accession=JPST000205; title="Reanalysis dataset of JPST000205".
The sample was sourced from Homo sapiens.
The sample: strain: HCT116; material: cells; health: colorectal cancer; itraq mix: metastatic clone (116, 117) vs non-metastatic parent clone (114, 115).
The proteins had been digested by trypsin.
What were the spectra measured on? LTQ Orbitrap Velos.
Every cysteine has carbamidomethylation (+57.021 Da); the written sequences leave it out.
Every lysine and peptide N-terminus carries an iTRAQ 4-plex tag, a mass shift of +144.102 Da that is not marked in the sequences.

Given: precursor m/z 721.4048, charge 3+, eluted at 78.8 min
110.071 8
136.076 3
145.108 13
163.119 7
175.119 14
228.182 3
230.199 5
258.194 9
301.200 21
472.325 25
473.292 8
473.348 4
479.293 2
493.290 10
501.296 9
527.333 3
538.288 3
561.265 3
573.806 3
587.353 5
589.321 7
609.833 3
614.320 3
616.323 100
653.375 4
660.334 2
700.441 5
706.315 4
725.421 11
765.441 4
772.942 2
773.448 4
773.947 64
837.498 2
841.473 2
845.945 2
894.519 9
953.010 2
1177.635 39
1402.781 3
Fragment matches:
m/z 175.12: y1
m/z 472.33: y4
m/z 587.35: y5
m/z 700.44: y6
m/z 837.50: y7
m/z 894.52: y8
m/z 1177.64: y11
m/z 589.32: y11^2
m/z 725.42: y12^2
m/z 773.95: y13^2
m/z 953.01: y16^2
m/z 258.19: b1
m/z 501.30: b3
m/z 616.32: b4
m/z 493.29: b6^2
m/z 845.95: b13^2
m/z 765.44: y13-NH3^2
m/z 230.20: a1
m/z 653.38: int PKPGE
m/z 110.07: immonium H
m/z 145.11: tag ion
Putative peptide: LGWDPKPGEGHLDALLR - 99%
Precursor mass error: +1.8 ppm
Share of listed intensity explained: 80%
Bonds covered: 11 of 16
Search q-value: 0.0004
From protein: Puromycin-sensitive aminopeptidase (NPEPPS, P55786)
Position in protein: 690-706
Taxon: Homo sapiens
Precursor neutral mass: 2161.193 Da
Stretches of unproven order: G2-W3, P7-E9, A14-L16